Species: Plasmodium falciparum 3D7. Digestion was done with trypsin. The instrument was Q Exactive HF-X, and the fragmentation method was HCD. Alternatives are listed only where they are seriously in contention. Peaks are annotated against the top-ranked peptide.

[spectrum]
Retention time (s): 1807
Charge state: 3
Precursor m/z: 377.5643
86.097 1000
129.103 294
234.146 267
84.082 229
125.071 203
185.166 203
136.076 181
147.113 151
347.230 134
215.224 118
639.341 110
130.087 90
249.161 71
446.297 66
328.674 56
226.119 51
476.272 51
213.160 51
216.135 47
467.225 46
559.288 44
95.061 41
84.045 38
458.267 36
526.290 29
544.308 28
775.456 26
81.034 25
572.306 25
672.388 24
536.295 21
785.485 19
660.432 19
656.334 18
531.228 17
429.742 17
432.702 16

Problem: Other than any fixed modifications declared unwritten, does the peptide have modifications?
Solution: None to report.

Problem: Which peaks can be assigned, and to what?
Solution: [(147.11, "y1"), (234.15, "y2"), (347.23, "y3"), (446.30, "y4"), (660.43, "y6"), (775.46, "y7"), (572.31, "b5"), (129.10, "y1-H2O"), (130.09, "y1-NH3"), (216.14, "y2-H2O"), (544.31, "a5"), (185.17, "int LV-CO"), (213.16, "int LV"), (84.08, "imm K-NH3"), (86.10, "imm L/I")]

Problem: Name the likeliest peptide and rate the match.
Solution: INKDTLVISK, 99%

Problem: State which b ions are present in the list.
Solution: b5.

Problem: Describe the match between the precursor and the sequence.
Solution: The m/z calculates to 377.5642, so the error is +0.4 ppm.

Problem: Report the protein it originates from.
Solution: Transmembrane emp24 domain-containing protein, putative (PF3D7_1333300, Q8IDZ5), residues 39 to 48.